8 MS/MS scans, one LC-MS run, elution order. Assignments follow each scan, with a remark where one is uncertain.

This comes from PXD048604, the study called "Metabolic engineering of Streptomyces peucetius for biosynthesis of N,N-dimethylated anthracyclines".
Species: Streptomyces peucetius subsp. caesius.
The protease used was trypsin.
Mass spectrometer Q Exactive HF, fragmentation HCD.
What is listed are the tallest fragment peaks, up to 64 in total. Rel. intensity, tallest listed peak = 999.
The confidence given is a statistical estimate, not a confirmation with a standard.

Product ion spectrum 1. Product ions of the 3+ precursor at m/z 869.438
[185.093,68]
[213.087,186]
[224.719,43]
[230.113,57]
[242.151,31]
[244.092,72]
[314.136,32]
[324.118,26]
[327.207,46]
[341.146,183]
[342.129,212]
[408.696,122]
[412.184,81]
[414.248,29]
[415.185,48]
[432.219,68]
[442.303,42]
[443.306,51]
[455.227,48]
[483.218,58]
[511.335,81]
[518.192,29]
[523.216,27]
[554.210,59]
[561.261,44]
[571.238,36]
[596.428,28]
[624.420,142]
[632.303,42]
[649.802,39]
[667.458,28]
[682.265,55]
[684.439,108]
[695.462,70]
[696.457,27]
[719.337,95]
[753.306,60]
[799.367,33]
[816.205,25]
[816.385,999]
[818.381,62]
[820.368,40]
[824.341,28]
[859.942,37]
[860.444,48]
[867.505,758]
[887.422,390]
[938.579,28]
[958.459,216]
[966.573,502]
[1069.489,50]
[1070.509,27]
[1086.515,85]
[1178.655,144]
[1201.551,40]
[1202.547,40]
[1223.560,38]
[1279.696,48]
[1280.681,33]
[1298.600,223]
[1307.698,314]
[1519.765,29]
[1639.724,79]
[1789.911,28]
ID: RVAALLAGDVPDEPDQAAPSAEQER via the M+1 peak (prob. 99%)
Elemental formula: C109H177N33O41
Monoisotopic mass: 2604.2780 Da
Annotated peaks:
[185.093,68] "int PS"
[213.087,186] "int PD"
[224.719,43] "unassigned"
[230.113,57] "unassigned"
[242.151,31] "int VAA"
[244.092,72] "int DQ"
[314.136,32] "unassigned"
[324.118,26] "int PDE-H2O"
[327.207,46] "unassigned"
[341.146,183] "int PDQ"
[342.129,212] "int PDE"
[408.696,122] "y7++"
[412.184,81] "int PDQA"
[414.248,29] "unassigned"
[415.185,48] "unassigned"
[432.219,68] "y3"
[442.303,42] "unassigned"
[443.306,51] "unassigned"
[455.227,48] "unassigned"
[483.218,58] "int PDQAA"
[511.335,81] "b5"
[518.192,29] "unassigned"
[523.216,27] "unassigned"
[554.210,59] "int PDEPD"
[561.261,44] "y4"
[571.238,36] "unassigned"
[596.428,28] "a6"
[624.420,142] "b6"
[632.303,42] "y5"
[649.802,39] "y12++"
[667.458,28] "a7"
[682.265,55] "int PDEPDQ"
[684.439,108] "unassigned"
[695.462,70] "b7"
[696.457,27] "unassigned"
[719.337,95] "y6"
[753.306,60] "unassigned"
[799.367,33] "y7-NH3"
[816.205,25] "unassigned"
[816.385,999] "y7"
[818.381,62] "unassigned"
[820.368,40] "y15++"
[824.341,28] "unassigned"
[859.942,37] "b17++"
[860.444,48] "b17++ iso1"
[867.505,758] "b9"
[887.422,390] "y8"
[938.579,28] "a10"
[958.459,216] "y9"
[966.573,502] "b10"
[1069.489,50] "y10-NH3"
[1070.509,27] "unassigned"
[1086.515,85] "y10"
[1178.655,144] "b12"
[1201.551,40] "y11"
[1202.547,40] "y11 iso1"
[1223.560,38] "unassigned"
[1279.696,48] "a13"
[1280.681,33] "unassigned"
[1298.600,223] "y12"
[1307.698,314] "b13"
[1519.765,29] "b15"
[1639.724,79] "y15"
[1789.911,28] "b18"

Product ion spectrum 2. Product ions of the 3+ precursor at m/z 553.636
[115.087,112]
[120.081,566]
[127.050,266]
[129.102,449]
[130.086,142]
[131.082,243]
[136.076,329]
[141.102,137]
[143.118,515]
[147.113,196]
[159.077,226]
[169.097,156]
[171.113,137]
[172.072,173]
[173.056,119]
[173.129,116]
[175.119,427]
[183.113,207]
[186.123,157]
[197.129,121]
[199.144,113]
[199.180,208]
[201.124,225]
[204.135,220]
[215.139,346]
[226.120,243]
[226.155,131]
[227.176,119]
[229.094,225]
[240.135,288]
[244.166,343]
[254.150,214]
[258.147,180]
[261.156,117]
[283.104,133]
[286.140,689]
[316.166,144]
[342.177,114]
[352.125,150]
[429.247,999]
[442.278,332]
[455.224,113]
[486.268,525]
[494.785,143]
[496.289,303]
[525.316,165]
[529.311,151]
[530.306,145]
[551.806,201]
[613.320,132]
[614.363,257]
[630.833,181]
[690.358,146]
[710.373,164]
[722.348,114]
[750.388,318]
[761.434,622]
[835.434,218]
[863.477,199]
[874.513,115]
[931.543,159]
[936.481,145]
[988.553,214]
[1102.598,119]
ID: GDLLSANGGIFK(cam)PQGK (prob. 70%)
Annotated peaks:
[115.087,112] "unassigned"
[120.081,566] "imm(F)"
[127.050,266] "unassigned"
[129.102,449] "y1-H2O"
[130.086,142] "y1-NH3"
[131.082,243] "unassigned"
[136.076,329] "unassigned"
[141.102,137] "unassigned"
[143.118,515] "unassigned"
[147.113,196] "y1"
[159.077,226] "unassigned"
[169.097,156] "unassigned"
[171.113,137] "unassigned"
[172.072,173] "unassigned"
[173.056,119] "b2"
[173.129,116] "unassigned"
[175.119,427] "unassigned"
[183.113,207] "unassigned"
[186.123,157] "y2-H2O"
[197.129,121] "unassigned"
[199.144,113] "unassigned"
[199.180,208] "unassigned"
[201.124,225] "unassigned"
[204.135,220] "y2"
[215.139,346] "unassigned"
[226.120,243] "unassigned"
[226.155,131] "unassigned"
[227.176,119] "unassigned"
[229.094,225] "int NGG"
[240.135,288] "unassigned"
[244.166,343] "unassigned"
[254.150,214] "unassigned"
[258.147,180] "a3"
[261.156,117] "unassigned"
[283.104,133] "unassigned"
[286.140,689] "b3"
[316.166,144] "unassigned"
[342.177,114] "int NGGI"
[352.125,150] "unassigned"
[429.247,999] "y4"
[442.278,332] "unassigned"
[455.224,113] "unassigned"
[486.268,525] "y9-NH3++"
[494.785,143] "y9++"
[496.289,303] "y14+++"
[525.316,165] "unassigned"
[529.311,151] "unassigned"
[530.306,145] "unassigned"
[551.806,201] "y10++"
[613.320,132] "unassigned"
[614.363,257] "y5"
[630.833,181] "y12++"
[690.358,146] "unassigned"
[710.373,164] "unassigned"
[722.348,114] "unassigned"
[750.388,318] "unassigned"
[761.434,622] "y6"
[835.434,218] "unassigned"
[863.477,199] "unassigned"
[874.513,115] "y7"
[931.543,159] "y8"
[936.481,145] "unassigned"
[988.553,214] "y9"
[1102.598,119] "y10"

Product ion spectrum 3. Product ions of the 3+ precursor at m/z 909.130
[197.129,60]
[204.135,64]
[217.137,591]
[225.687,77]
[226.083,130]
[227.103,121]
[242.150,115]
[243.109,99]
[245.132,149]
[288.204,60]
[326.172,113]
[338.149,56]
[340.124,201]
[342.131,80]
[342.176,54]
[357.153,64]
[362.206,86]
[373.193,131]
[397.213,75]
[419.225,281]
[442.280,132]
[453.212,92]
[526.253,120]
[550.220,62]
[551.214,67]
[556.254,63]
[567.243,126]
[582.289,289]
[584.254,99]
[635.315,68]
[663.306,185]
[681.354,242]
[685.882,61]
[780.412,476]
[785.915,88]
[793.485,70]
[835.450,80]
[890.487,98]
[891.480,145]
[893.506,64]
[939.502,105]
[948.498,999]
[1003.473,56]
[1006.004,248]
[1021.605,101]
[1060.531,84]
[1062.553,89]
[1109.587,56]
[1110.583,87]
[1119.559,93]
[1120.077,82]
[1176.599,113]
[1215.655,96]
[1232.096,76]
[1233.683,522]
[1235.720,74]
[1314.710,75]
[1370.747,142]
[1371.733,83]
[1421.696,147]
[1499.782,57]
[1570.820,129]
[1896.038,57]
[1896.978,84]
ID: MLQNNLDPEVAEHPDKLVVYGGTGK via the M+1 peak (prob. 99%)
Elemental formula: C119H190N32O39S
Monoisotopic mass: 2723.3589 Da
Annotated peaks:
[197.129,60] "unassigned"
[204.135,64] "y2"
[217.137,591] "a2"
[225.687,77] "unassigned"
[226.083,130] "unassigned"
[227.103,121] "int PE"
[242.150,115] "int LQ"
[243.109,99] "int QN"
[245.132,149] "b2"
[288.204,60] "unassigned"
[326.172,113] "int LDP"
[338.149,56] "int AEH"
[340.124,201] "unassigned"
[342.131,80] "int DPE"
[342.176,54] "int NNL"
[357.153,64] "int QNN"
[362.206,86] "y4"
[373.193,131] "b3"
[397.213,75] "unassigned"
[419.225,281] "y5"
[442.280,132] "unassigned"
[453.212,92] "unassigned"
[526.253,120] "int PEVAE"
[550.220,62] "unassigned"
[551.214,67] "unassigned"
[556.254,63] "unassigned"
[567.243,126] "unassigned"
[582.289,289] "y6"
[584.254,99] "b5-NH3"
[635.315,68] "unassigned"
[663.306,185] "int PEVAEH"
[681.354,242] "y7"
[685.882,61] "y13++"
[780.412,476] "unassigned"
[785.915,88] "y15++"
[793.485,70] "unassigned"
[835.450,80] "y16++"
[890.487,98] "unassigned"
[891.480,145] "unassigned"
[893.506,64] "y9"
[939.502,105] "y18-H2O++"
[948.498,999] "y18++"
[1003.473,56] "unassigned"
[1006.004,248] "y19++"
[1021.605,101] "y10"
[1060.531,84] "unassigned"
[1062.553,89] "y20++"
[1109.587,56] "unassigned"
[1110.583,87] "y21-H2O++"
[1119.559,93] "y21++"
[1120.077,82] "unassigned"
[1176.599,113] "y22++"
[1215.655,96] "unassigned"
[1232.096,76] "y23-NH3++"
[1233.683,522] "y12"
[1235.720,74] "unassigned"
[1314.710,75] "unassigned"
[1370.747,142] "y13"
[1371.733,83] "unassigned"
[1421.696,147] "unassigned"
[1499.782,57] "y14"
[1570.820,129] "y15"
[1896.038,57] "unassigned"
[1896.978,84] "unassigned"

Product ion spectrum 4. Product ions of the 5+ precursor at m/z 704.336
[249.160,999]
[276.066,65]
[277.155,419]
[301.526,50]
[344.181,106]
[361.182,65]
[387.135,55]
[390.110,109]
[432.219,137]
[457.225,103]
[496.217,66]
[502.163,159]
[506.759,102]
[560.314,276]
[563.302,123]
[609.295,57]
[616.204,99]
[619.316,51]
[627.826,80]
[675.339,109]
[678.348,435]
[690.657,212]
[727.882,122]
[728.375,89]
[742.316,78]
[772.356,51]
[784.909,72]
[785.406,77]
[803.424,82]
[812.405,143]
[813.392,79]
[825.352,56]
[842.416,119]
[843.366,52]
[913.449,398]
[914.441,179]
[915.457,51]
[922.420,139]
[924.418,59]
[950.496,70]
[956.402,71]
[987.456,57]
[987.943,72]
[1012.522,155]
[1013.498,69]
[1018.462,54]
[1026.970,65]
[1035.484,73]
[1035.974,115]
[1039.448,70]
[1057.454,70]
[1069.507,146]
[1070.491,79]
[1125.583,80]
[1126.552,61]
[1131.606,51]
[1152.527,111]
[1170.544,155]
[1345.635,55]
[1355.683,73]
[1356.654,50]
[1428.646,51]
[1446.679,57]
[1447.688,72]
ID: LYLDVGSHPEYATPEC(cam)DNVTELVTHDKAGER via the M+2 peak (prob. 99%)
Elemental formula: C151H231N41O54S
Monoisotopic mass: 3514.6311 Da
Annotated peaks:
[249.160,999] "a2"
[276.066,65] "int C(cam)D"
[277.155,419] "b2"
[301.526,50] "unassigned"
[344.181,106] "int TEL"
[361.182,65] "y3"
[387.135,55] "int PEC(cam)"
[390.110,109] "int C(cam)DN"
[432.219,137] "y4"
[457.225,103] "y8++"
[496.217,66] "unassigned"
[502.163,159] "int PEC(cam)D"
[506.759,102] "y9++"
[560.314,276] "y5"
[563.302,123] "y10++"
[609.295,57] "unassigned"
[616.204,99] "int PEC(cam)DN"
[619.316,51] "y11-NH3++"
[627.826,80] "y11++"
[675.339,109] "y6"
[678.348,435] "y12++"
[690.657,212] "y18+++"
[727.882,122] "y13++"
[728.375,89] "unassigned"
[742.316,78] "unassigned"
[772.356,51] "unassigned"
[784.909,72] "y14++"
[785.406,77] "y14++ iso1"
[803.424,82] "unassigned"
[812.405,143] "y7"
[813.392,79] "unassigned"
[825.352,56] "unassigned"
[842.416,119] "y15++"
[843.366,52] "unassigned"
[913.449,398] "y8"
[914.441,179] "unassigned"
[915.457,51] "unassigned"
[922.420,139] "y16++"
[924.418,59] "unassigned"
[950.496,70] "unassigned"
[956.402,71] "unassigned"
[987.456,57] "unassigned"
[987.943,72] "unassigned"
[1012.522,155] "y9"
[1013.498,69] "unassigned"
[1018.462,54] "unassigned"
[1026.970,65] "y18-NH3++"
[1035.484,73] "y18++"
[1035.974,115] "unassigned"
[1039.448,70] "unassigned"
[1057.454,70] "unassigned"
[1069.507,146] "unassigned"
[1070.491,79] "unassigned"
[1125.583,80] "y10"
[1126.552,61] "unassigned"
[1131.606,51] "unassigned"
[1152.527,111] "unassigned"
[1170.544,155] "unassigned"
[1345.635,55] "b12"
[1355.683,73] "y12"
[1356.654,50] "unassigned"
[1428.646,51] "unassigned"
[1446.679,57] "b13"
[1447.688,72] "b13 iso1"

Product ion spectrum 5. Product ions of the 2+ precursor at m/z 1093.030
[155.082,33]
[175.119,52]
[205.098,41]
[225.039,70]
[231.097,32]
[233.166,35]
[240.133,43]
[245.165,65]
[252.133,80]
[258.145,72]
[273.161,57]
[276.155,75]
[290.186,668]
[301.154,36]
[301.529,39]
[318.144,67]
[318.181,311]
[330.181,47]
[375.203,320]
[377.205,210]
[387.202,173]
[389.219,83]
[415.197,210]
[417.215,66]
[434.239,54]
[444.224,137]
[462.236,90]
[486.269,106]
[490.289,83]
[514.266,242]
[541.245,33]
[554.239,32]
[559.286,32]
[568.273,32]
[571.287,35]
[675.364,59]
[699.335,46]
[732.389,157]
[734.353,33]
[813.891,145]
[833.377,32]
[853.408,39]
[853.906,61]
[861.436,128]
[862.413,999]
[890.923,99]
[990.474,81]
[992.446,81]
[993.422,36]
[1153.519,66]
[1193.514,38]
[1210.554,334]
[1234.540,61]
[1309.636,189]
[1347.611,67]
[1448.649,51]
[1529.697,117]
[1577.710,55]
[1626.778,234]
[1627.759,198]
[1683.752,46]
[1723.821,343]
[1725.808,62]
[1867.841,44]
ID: (cam)-LFGSPPGYVGYEEGGQLTEK (prob. 65%)
Annotated peaks:
[155.082,33] "int PG"
[175.119,52] "unassigned"
[205.098,41] "int FG"
[225.039,70] "unassigned"
[231.097,32] "int TE"
[233.166,35] "unassigned"
[240.133,43] "unassigned"
[245.165,65] "unassigned"
[252.133,80] "int PPG"
[258.145,72] "y2-H2O"
[273.161,57] "unassigned"
[276.155,75] "y2"
[290.186,668] "a2"
[301.154,36] "unassigned"
[301.529,39] "unassigned"
[318.144,67] "int PGY"
[318.181,311] "b2"
[330.181,47] "unassigned"
[375.203,320] "b3"
[377.205,210] "y3"
[387.202,173] "unassigned"
[389.219,83] "unassigned"
[415.197,210] "int PPGY"
[417.215,66] "int PGYV"
[434.239,54] "a4"
[444.224,137] "b4-H2O"
[462.236,90] "b4"
[486.269,106] "unassigned"
[490.289,83] "y4"
[514.266,242] "int PPGYV"
[541.245,33] "unassigned"
[554.239,32] "unassigned"
[559.286,32] "b5"
[568.273,32] "y10-H2O++"
[571.287,35] "int PPGYVG"
[675.364,59] "y6"
[699.335,46] "unassigned"
[732.389,157] "y7"
[734.353,33] "unassigned"
[813.891,145] "y15++"
[833.377,32] "unassigned"
[853.408,39] "y16-H2O++"
[853.906,61] "y16-NH3++"
[861.436,128] "y8"
[862.413,999] "y16++"
[890.923,99] "unassigned"
[990.474,81] "y9"
[992.446,81] "unassigned"
[993.422,36] "unassigned"
[1153.519,66] "y10"
[1193.514,38] "y11-NH3"
[1210.554,334] "y11"
[1234.540,61] "unassigned"
[1309.636,189] "y12"
[1347.611,67] "unassigned"
[1448.649,51] "unassigned"
[1529.697,117] "y14"
[1577.710,55] "unassigned"
[1626.778,234] "y15"
[1627.759,198] "unassigned"
[1683.752,46] "unassigned"
[1723.821,343] "y16"
[1725.808,62] "unassigned"
[1867.841,44] "y18"

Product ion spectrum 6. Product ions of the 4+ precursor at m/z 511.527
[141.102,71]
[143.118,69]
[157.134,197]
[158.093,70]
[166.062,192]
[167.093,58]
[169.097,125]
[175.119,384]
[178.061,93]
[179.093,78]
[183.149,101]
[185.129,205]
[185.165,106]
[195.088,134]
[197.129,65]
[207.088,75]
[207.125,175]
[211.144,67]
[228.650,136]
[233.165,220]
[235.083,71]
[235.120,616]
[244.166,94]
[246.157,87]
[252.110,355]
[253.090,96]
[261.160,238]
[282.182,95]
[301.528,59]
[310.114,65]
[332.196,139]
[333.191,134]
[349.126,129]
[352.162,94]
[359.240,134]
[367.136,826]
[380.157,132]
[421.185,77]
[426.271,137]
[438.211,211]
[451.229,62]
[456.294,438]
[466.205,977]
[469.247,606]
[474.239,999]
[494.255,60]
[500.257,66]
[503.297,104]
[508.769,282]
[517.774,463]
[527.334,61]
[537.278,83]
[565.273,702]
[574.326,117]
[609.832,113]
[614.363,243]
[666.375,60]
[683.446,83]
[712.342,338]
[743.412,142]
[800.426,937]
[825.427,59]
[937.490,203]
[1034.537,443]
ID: (cam)-GHDVVFLALPHGESAPLAR (prob. 65%) or GH(cam)DVVFLALPHGESAPLAR (prob. 10%)
Localization is not certain.
Annotated peaks (first sequence):
[141.102,71] "int AP-CO"
[143.118,69] "unassigned"
[157.134,197] "int LA-CO"
[158.093,70] "y1-NH3"
[166.062,192] "unassigned"
[167.093,58] "int HG-CO"
[169.097,125] "int AP"
[175.119,384] "y1"
[178.061,93] "unassigned"
[179.093,78] "unassigned"
[183.149,101] "int LP-CO"
[185.129,205] "int LA"
[185.165,106] "unassigned"
[195.088,134] "int HG"
[197.129,65] "unassigned"
[207.088,75] "unassigned"
[207.125,175] "int PH-CO"
[211.144,67] "int LP"
[228.650,136] "y4++"
[233.165,220] "int FL-CO"
[235.083,71] "unassigned"
[235.120,616] "int PH"
[244.166,94] "unassigned"
[246.157,87] "y2"
[252.110,355] "b2"
[253.090,96] "unassigned"
[261.160,238] "int FL"
[282.182,95] "int ALP"
[301.528,59] "unassigned"
[310.114,65] "unassigned"
[332.196,139] "int FLA"
[333.191,134] "unassigned"
[349.126,129] "b3-H2O"
[352.162,94] "int HDV"
[359.240,134] "y3"
[367.136,826] "b3"
[380.157,132] "unassigned"
[421.185,77] "int PHGE"
[426.271,137] "unassigned"
[438.211,211] "a4"
[451.229,62] "int HDVV"
[456.294,438] "y4"
[466.205,977] "b4"
[469.247,606] "y9++"
[474.239,999] "unassigned"
[494.255,60] "unassigned"
[500.257,66] "unassigned"
[503.297,104] "unassigned"
[508.769,282] "y10-H2O++"
[517.774,463] "y10++"
[527.334,61] "y5"
[537.278,83] "a5"
[565.273,702] "b5"
[574.326,117] "unassigned"
[609.832,113] "y12++"
[614.363,243] "y6"
[666.375,60] "y13++"
[683.446,83] "unassigned"
[712.342,338] "b6"
[743.412,142] "y7"
[800.426,937] "y8"
[825.427,59] "b7"
[937.490,203] "y9"
[1034.537,443] "y10"

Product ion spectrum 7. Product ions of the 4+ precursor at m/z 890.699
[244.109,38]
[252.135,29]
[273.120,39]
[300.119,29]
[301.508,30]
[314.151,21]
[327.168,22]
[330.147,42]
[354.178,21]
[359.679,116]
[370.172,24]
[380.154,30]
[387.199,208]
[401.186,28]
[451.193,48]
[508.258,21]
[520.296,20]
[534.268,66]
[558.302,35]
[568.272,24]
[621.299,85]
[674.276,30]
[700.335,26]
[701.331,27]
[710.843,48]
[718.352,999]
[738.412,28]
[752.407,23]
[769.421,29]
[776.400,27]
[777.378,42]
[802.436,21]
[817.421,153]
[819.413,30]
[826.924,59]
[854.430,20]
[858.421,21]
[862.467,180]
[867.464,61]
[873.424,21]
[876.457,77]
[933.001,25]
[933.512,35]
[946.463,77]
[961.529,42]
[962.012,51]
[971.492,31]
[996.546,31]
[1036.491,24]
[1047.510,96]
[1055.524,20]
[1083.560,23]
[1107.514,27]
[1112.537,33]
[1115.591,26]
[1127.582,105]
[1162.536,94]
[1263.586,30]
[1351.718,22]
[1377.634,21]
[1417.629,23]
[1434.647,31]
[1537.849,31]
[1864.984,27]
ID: MPTAGTDALLRPGAQATVIGW(ox)GNTDTEVPSFPDR via the M+2 peak (prob. 90%)
Elemental formula: C154H241N43O52S
Monoisotopic mass: 3556.7256 Da
Annotated peaks:
[244.109,38] "unassigned"
[252.135,29] "unassigned"
[273.120,39] "y2-NH3"
[300.119,29] "unassigned"
[301.508,30] "unassigned"
[314.151,21] "unassigned"
[327.168,22] "int PTAG"
[330.147,42] "b3"
[354.178,21] "int PGAQ"
[359.679,116] "y6++"
[370.172,24] "y3-NH3"
[380.154,30] "unassigned"
[387.199,208] "y3"
[401.186,28] "b4"
[451.193,48] "unassigned"
[508.258,21] "unassigned"
[520.296,20] "unassigned"
[534.268,66] "y4"
[558.302,35] "unassigned"
[568.272,24] "unassigned"
[621.299,85] "y5"
[674.276,30] "b7"
[700.335,26] "y6-H2O"
[701.331,27] "y6-NH3"
[710.843,48] "unassigned"
[718.352,999] "y6"
[738.412,28] "unassigned"
[752.407,23] "unassigned"
[769.421,29] "unassigned"
[776.400,27] "b16++"
[777.378,42] "unassigned"
[802.436,21] "unassigned"
[817.421,153] "y7"
[819.413,30] "unassigned"
[826.924,59] "b17++"
[854.430,20] "unassigned"
[858.421,21] "unassigned"
[862.467,180] "unassigned"
[867.464,61] "unassigned"
[873.424,21] "unassigned"
[876.457,77] "b18++"
[933.001,25] "b19++"
[933.512,35] "unassigned"
[946.463,77] "y8"
[961.529,42] "unassigned"
[962.012,51] "unassigned"
[971.492,31] "b10"
[996.546,31] "unassigned"
[1036.491,24] "unassigned"
[1047.510,96] "y9"
[1055.524,20] "unassigned"
[1083.560,23] "unassigned"
[1107.514,27] "unassigned"
[1112.537,33] "unassigned"
[1115.591,26] "unassigned"
[1127.582,105] "b11"
[1162.536,94] "y10"
[1263.586,30] "y11"
[1351.718,22] "unassigned"
[1377.634,21] "y12"
[1417.629,23] "y13-NH3"
[1434.647,31] "y13"
[1537.849,31] "unassigned"
[1864.984,27] "b19"

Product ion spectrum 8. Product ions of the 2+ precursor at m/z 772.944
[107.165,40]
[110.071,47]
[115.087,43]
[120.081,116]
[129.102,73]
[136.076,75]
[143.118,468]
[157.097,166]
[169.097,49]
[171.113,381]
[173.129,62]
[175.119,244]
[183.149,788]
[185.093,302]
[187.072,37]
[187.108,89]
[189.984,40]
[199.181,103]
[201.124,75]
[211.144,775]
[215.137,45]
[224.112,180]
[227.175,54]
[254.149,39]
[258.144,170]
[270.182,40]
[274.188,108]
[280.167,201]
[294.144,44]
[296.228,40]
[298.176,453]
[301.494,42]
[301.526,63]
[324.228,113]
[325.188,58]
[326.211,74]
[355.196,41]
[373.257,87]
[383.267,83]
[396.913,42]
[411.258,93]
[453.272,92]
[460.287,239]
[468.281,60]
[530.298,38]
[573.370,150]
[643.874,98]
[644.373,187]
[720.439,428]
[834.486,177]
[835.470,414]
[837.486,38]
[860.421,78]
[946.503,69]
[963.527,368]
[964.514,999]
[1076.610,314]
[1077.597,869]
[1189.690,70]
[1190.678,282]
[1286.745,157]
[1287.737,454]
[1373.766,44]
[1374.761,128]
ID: AVSPLIEN(deam)FLSVVR (prob. 98%)
Elemental formula: C71H117N17O21
Monoisotopic mass: 1543.8610 Da
Annotated peaks:
[107.165,40] "unassigned"
[110.071,47] "unassigned"
[115.087,43] "unassigned"
[120.081,116] "imm(F)"
[129.102,73] "unassigned"
[136.076,75] "unassigned"
[143.118,468] "a2"
[157.097,166] "int SP-CO"
[169.097,49] "int VS-H2O"
[171.113,381] "b2"
[173.129,62] "int LS-CO"
[175.119,244] "y1"
[183.149,788] "int PL-CO"
[185.093,302] "int SP"
[187.072,37] "unassigned"
[187.108,89] "int VS"
[189.984,40] "unassigned"
[199.181,103] "int LI-CO"
[201.124,75] "int LS"
[211.144,775] "int PL"
[215.137,45] "unassigned"
[224.112,180] "unassigned"
[227.175,54] "int LI"
[254.149,39] "unassigned"
[258.144,170] "b3"
[270.182,40] "unassigned"
[274.188,108] "y2"
[280.167,201] "int SPL-H2O"
[294.144,44] "unassigned"
[296.228,40] "unassigned"
[298.176,453] "int SPL"
[301.494,42] "unassigned"
[301.526,63] "unassigned"
[324.228,113] "int PLI"
[325.188,58] "unassigned"
[326.211,74] "unassigned"
[355.196,41] "b4"
[373.257,87] "y3"
[383.267,83] "unassigned"
[396.913,42] "unassigned"
[411.258,93] "int SPLI"
[453.272,92] "int PLIE"
[460.287,239] "y4"
[468.281,60] "b5"
[530.298,38] "y9-H2O++"
[573.370,150] "y5"
[643.874,98] "unassigned"
[644.373,187] "y11++"
[720.439,428] "y6"
[834.486,177] "unassigned"
[835.470,414] "y7"
[837.486,38] "unassigned"
[860.421,78] "unassigned"
[946.503,69] "y8-H2O"
[963.527,368] "unassigned"
[964.514,999] "y8"
[1076.610,314] "unassigned"
[1077.597,869] "y9"
[1189.690,70] "unassigned"
[1190.678,282] "y10"
[1286.745,157] "unassigned"
[1287.737,454] "y11"
[1373.766,44] "unassigned"
[1374.761,128] "y12"